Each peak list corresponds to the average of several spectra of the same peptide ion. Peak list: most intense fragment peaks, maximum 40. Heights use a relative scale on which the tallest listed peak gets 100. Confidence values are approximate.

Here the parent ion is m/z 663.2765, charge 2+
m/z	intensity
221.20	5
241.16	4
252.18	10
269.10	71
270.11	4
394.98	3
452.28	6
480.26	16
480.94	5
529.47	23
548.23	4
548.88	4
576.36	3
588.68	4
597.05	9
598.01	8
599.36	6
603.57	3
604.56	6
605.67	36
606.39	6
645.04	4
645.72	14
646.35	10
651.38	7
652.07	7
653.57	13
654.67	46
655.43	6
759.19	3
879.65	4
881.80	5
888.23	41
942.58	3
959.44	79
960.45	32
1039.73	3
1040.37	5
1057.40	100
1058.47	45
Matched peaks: y_7 = 960.45, y_8 = 1057.40, y_8²⁺ = 529.47, b_2 = 269.10, b_4 = 480.26, y_4-NH3 = 548.23, y_7-H2O = 942.58, y_8-H3PO4 = 959.44, y_8-NH3 = 1040.37, y_9-H3PO4²⁺ = 548.88, b_2-NH3 = 252.18, a_2 = 241.16, parent-H2O²⁺ = 654.67, y_8+i = 1058.47
Proposed sequence: MHPNNS(ph)INYR - 0.99
PTMs: phosphorylation on S6; Monoisotopic mass: 1324.5384 Da; Intensity explained: 67%; Bonds covered: 3 of 9; Order not shown by the fragments: M1-H2, N5-R10

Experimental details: Sample from Plasmodium falciparum. Fragmentation was carried out by CID. Expect fragment mass errors of up to 0.5 m/z.